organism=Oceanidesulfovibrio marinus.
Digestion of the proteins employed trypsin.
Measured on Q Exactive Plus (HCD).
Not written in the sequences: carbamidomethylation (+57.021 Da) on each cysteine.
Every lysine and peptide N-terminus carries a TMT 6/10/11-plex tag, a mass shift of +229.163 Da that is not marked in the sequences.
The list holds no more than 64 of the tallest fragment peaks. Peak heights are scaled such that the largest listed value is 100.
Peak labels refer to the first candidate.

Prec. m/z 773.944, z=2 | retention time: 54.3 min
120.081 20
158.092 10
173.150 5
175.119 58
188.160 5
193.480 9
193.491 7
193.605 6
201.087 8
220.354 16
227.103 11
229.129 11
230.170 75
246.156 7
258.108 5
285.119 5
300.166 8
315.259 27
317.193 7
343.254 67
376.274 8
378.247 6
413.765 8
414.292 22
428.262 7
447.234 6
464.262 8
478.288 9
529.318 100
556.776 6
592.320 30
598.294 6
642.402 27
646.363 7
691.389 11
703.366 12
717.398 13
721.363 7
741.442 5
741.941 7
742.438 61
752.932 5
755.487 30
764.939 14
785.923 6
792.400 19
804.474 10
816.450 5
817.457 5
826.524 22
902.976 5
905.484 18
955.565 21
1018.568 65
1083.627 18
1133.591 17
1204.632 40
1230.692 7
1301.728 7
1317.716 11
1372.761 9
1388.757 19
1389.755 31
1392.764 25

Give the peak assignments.
* 175.119 = y1 +R
* 246.156 = y2 +A
* 317.193 = y3 +A
* 464.262 = y4 +F
* 592.320 = y5 +Q
* 721.363 = y6 +E
* 792.400 = y7 +A
* 905.484 = y8 +L
* 1018.568 = y9 +L
* 1133.591 = y10 +D
* 1204.632 = y11 +A
* 343.254 = b1 +L
* 414.292 = b2 +A
* 529.318 = b3 +D
* 642.402 = b4 +L
* 755.487 = b5 +L
* 826.524 = b6 +A
* 955.565 = b7 +E
* 1083.627 = b8 +Q
* 1230.692 = b9 +F
* 1301.728 = b10 +A
* 1372.761 = b11 +A
* 158.092 = y1-NH3
* 229.129 = y2-NH3
* 300.166 = y3-NH3
* 447.234 = y4-NH3
* 315.259 = a1
* 764.939 = parent-H2O²⁺
* 201.087 = AE internal
* 258.108 = EQ internal
* 120.081 = imm. F
* 230.170 = cleaved tag

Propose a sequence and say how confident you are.
LADLLAEQFAAR
Match confidence: confident, 99%
Not ruled out: none close

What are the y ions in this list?
y1, y2, y3, y4, y5, y6, y7, y8, y9, y10 and y11.